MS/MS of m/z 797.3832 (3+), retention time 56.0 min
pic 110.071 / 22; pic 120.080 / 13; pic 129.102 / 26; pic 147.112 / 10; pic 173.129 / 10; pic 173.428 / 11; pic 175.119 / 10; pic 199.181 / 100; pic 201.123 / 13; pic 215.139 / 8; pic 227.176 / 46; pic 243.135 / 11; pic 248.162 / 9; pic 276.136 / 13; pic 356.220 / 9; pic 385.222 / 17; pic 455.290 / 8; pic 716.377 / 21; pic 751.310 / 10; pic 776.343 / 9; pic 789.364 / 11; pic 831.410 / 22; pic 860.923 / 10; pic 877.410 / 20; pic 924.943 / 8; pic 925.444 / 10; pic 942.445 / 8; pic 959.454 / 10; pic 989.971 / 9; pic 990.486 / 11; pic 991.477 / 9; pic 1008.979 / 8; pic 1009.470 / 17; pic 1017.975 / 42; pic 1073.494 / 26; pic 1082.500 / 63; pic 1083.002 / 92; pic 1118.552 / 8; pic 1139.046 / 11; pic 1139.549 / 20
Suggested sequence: LLEGEESRLESGMQN[Deamidated]MSIHTK
Assignment confidence: confident
Error: +1.0 ppm | Explained intensity: 81% | Bonds covered: 10 of 20 | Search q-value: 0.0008 | Residues whose order the peaks leave open: G4-E5, E6-M13, M16-I18
Peak identities: [(199.18, "a_2"), (1083.00, "y_19^2+ isotope"), (1082.50, "y_19^2+"), (227.18, "b_2"), (1017.98, "y_18^2+"), (129.10, "y_1-H2O"), (1073.49, "y_9-NH3"), (110.07, "imm. H"), (831.41, "y_7"), (716.38, "y_6"), (1139.55, "b_10-NH3"), (1009.47, "y_18-NH3^2+"), (385.22, "y_3"), (201.12, "int. SI"), (243.14, "int. LE"), (1139.05, "y_20^2+"), (147.11, "y_1"), (925.44, "y_16^2+ isotope"), (173.13, "int. SI-CO"), (959.45, "y_8"), (356.22, "b_3"), (248.16, "y_2"), (924.94, "y_16^2+"), (1008.98, "y_18-H2O^2+"), (215.14, "int. LE-CO"), (942.45, "y_8-NH3")]

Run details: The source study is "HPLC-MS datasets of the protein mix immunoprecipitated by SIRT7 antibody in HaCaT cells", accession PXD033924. Organism of origin: Homo sapiens. The sample: strain: HaCaT; material: keratinocyte cell lysate; medium: DMEM with 10% fetal bovine serum. The protease here was trypsin. Spectra were recorded on Orbitrap Fusion using HCD fragmentation.